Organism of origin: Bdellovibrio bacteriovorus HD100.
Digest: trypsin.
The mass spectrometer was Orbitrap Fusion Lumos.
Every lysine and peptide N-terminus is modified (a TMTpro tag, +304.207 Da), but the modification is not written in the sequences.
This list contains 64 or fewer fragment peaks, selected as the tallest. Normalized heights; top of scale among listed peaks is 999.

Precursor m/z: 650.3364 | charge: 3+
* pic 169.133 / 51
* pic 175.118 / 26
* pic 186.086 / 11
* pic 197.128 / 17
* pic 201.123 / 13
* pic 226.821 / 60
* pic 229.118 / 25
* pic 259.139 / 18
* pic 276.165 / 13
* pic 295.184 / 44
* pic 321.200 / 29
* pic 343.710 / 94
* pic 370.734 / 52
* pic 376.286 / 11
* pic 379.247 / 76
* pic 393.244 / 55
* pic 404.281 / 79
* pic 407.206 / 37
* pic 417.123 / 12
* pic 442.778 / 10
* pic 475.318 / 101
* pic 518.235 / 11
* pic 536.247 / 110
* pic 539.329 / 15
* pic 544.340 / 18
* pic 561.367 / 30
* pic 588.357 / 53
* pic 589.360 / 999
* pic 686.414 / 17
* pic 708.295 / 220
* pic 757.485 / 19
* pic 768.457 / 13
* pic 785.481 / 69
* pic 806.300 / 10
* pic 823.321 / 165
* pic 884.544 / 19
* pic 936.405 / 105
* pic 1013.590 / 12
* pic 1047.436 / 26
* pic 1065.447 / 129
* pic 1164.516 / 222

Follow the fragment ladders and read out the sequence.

The neutral mass of the precursor (m/z 650.3364, 3+) is 1947.987 Da.

Here is the y series, read from the C-terminus and starting from water plus a proton (19.018):
y1 175.118: +156.100 = R
y2 276.165: +101.047 = T
y3 407.206: +131.041 = M
y4 536.247: +129.041 = E
y6 708.295: +172.048 = tentatively D + G, order unknown
y7 823.321: +115.026 = D
y8 936.405: +113.084 = L/I
y9 1065.447: +129.042 = E
y10 1164.516: +99.069 = V
Spacing between the final y ion and MH+: 784.48 = a gap of unknown composition

b series, read from the N-terminus, starting from a proton (1.007):
b1 404.281: +403.274 = V with the terminal +304.21
b2 475.318: +71.037 = A
b3 589.360: +114.042 = N
b4 686.414: +97.054 = P
b5 785.481: +99.067 = V
b6 884.544: +99.063 = V
b7 1013.590: +129.046 = E

These singly charged ions give only part of the sequence: VANPVVELD{172.048}EMTR. Leu and Ile weigh the same, so both are written L.

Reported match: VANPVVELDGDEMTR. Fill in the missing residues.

GD accounts for the 172.048 gap (calc. 172.048).
Its calculated mass is 1947.990 Da, and the precursor gives 1947.987.

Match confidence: high
Peak labels:
mz,ion
169.133,PV-CO internal
175.118,y1
186.086,AN internal
197.128,PV internal
201.123,VE-CO internal
229.118,VE internal
259.139,y2-NH3
276.165,y2
376.286,a1
404.281,b1
407.206,y3
417.123,DGDE internal
475.318,b2
518.235,y4-H2O
536.247,y4
561.367,a3
589.360,b3
686.414,b4
708.295,y6
757.485,a5
768.457,b5-NH3
785.481,b5
806.300,y7-NH3
823.321,y7
884.544,b6
936.405,y8
1013.590,b7
1047.436,y9-H2O
1065.447,y9
1164.516,y10